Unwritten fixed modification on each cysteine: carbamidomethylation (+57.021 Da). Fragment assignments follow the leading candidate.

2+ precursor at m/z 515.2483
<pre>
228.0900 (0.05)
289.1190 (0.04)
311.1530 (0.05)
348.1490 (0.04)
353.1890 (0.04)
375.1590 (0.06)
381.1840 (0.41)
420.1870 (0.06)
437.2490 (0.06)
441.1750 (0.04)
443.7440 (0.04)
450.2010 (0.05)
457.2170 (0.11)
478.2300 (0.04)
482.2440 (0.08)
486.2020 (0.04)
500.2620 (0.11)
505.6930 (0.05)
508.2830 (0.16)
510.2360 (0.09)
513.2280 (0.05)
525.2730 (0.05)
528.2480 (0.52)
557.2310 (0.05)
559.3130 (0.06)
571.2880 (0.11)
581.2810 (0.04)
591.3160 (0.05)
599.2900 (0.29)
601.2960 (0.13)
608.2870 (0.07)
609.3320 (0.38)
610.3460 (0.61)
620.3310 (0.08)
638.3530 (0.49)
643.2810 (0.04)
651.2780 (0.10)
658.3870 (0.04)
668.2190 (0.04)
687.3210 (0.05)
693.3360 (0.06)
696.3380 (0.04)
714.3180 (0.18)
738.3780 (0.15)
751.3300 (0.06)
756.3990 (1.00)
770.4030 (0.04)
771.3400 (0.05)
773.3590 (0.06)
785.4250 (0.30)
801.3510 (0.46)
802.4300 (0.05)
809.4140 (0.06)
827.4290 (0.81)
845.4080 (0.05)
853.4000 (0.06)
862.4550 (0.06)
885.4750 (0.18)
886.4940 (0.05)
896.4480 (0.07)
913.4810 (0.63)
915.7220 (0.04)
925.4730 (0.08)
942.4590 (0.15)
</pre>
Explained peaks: 437.2490 [y4]; 508.2830 [y5]; 609.3320 [y6]; 756.3990 [y7]; 827.4290 [y8]; 942.4590 [y9]; 801.3510 [b8]; 591.3160 [y6-H2O]; 738.3780 [y7-H2O]; 809.4140 [y8-H2O]; 381.1840 [int TAHA]; 457.2170 [int FTAH]
Match: SDAFTAHAPL
Conf.: very strong
Error: -10.3 ppm
Matched intensity: 40%
Bond coverage: 7 of 9
Protein: Cyanide hydratase (PDIGIT_LOCUS6106, A0A9W4UBP4)
Position in protein: 360-369
Precursor neutral mass: 1028.482 Da
Order taken from the database: H7-A8, P9-L10

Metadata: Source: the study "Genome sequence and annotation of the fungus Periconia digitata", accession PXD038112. The analysed material came from Periconia digitata. Experimental condition: strain: Y3 (CNCM I-4278); material: mycelium. Digestion protease: trypsin. Recorded on timsTOF Pro.